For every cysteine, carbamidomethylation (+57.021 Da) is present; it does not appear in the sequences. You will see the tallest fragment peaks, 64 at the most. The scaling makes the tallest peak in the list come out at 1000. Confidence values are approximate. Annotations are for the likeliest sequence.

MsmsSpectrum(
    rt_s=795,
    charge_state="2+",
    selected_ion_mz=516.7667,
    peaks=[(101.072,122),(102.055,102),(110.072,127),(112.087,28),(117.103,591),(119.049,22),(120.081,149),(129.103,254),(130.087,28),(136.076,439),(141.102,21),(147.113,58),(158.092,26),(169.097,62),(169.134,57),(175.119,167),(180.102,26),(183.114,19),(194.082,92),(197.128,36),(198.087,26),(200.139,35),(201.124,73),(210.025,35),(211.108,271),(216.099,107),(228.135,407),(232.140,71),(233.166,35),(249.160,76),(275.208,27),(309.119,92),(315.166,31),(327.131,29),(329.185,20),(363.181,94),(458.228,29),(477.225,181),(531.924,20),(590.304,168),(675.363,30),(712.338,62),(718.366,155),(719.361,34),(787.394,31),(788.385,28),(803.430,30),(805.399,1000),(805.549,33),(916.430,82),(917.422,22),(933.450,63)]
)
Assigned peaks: 175.12 (y1) | 232.14 (y2) | 363.18 (y3) | 477.23 (y4) | 590.30 (y5) | 718.37 (y6) | 805.40 (y7) | 933.45 (y8) | 228.14 (b2) | 315.17 (b3) | 158.09 (y1-NH3) | 787.39 (y7-H2O) | 916.43 (y8-NH3) | 458.23 (y8-H2O++) | 211.11 (b2-NH3) | 200.14 (a2) | 198.09 (int QS-H2O) | 216.10 (int QS) | 329.19 (int SQL) | 101.07 (immonium Q) | 112.09 (immonium R-NH3)
Candidates:
1) VQSQLNMGR (prob. 99%)
Mods: none | Calculated mass: 1031.5182 Da | Cleavages seen: 8 of 8 | Protein: Talin rod domain-containing protein 1 (TLNRD1, Q9H1K6) | Protein positions: 96-104 | Species: Homo sapiens | Observed mass: 1031.519 Da | Cleavage: one end was not made by the enzyme

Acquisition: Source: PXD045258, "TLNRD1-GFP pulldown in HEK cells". Biological source: Homo sapiens. Protease: trypsin. Data were collected with HCD fragmentation on Orbitrap Fusion Lumos.